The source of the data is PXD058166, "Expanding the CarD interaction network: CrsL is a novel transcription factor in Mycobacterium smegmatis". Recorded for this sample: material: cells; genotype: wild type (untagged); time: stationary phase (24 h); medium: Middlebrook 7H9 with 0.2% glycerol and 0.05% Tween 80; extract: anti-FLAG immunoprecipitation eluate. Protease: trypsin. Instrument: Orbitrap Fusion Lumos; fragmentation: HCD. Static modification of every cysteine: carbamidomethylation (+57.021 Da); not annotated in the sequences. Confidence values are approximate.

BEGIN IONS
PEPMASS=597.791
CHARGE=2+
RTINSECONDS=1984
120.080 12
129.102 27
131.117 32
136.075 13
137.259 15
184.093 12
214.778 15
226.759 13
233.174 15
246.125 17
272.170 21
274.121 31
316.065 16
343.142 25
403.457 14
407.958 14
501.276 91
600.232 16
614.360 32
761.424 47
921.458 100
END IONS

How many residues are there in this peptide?
Residue count: 10.

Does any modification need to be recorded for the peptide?
None.

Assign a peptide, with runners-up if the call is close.
  LCCFIGATPR - near certain

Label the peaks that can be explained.
  120.080 Imm-F
  246.125 a2
  272.170 y2
  274.121 b2
  501.276 y5
  614.360 y6
  761.424 y7
  921.458 y8

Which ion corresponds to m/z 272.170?
m/z 272.170 is due to y2, that is, the last 2 residues (PR), charge 1+.

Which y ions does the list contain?
y2, y5, y6, y7 and y8.